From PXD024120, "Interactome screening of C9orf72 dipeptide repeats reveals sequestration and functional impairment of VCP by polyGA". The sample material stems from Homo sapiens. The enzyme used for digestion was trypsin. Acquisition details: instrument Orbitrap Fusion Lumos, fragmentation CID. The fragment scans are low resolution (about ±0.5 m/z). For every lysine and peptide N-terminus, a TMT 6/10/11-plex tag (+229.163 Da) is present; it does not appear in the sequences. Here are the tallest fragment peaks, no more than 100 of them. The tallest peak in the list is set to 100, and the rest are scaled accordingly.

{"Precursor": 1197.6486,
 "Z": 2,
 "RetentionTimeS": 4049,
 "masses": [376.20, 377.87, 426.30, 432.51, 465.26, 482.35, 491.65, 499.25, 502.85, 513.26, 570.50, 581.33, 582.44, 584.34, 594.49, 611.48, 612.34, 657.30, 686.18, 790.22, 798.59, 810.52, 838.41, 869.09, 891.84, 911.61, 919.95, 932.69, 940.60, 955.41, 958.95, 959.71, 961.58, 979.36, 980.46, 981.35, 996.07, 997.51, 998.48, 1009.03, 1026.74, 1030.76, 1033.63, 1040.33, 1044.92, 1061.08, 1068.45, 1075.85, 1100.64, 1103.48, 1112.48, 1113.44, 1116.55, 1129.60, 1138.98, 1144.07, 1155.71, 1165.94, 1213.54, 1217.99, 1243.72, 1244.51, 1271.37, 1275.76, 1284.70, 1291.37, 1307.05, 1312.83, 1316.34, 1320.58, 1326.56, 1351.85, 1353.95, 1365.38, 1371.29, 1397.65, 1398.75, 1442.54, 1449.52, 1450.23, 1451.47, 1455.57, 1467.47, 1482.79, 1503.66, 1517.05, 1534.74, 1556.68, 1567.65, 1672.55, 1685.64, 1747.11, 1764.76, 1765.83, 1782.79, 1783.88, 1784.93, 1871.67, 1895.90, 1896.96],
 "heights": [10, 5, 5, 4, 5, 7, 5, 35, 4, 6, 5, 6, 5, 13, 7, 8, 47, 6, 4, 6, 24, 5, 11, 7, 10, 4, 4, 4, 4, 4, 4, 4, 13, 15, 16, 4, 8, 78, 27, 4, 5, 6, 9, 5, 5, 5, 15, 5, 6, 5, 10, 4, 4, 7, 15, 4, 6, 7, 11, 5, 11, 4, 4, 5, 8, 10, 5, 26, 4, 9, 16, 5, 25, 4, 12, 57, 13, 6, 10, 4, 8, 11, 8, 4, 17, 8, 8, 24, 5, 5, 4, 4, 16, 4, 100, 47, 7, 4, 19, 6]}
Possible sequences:
- VPSVPETELTDQAWLPAGVR: 99%
Modified residues: only the fixed ones
Matched intensity: 55%
Bond coverage: 11 of 19
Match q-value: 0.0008
From protein: Nucleolar protein 6 (NOL6, Q9H6R4)
Order taken from the database: P5-E6, Q12-L15, P16-R20
Fragment annotation:
b2: 426.30
y5: 499.25
b3: 513.26
a4: 584.34
y6 or b4: 612.34
a6: 810.52
b6: 838.41
y16²⁺: 891.84
y9-NH3: 980.46
y9-NH3 M+1: 981.35
y9: 997.51
y9 M+1: 998.48
y19²⁺: 1033.63
b8: 1068.45
y10: 1112.48
y10 M+1: 1113.44
y11: 1213.54
y12: 1326.56
b11: 1397.65
b11 M+1: 1398.75
y13: 1455.57
y14: 1556.68
y16-H2O or b14-H2O: 1764.76
y16: 1782.79
y16 M+1: 1783.88
b15: 1895.90
b15 M+1: 1896.96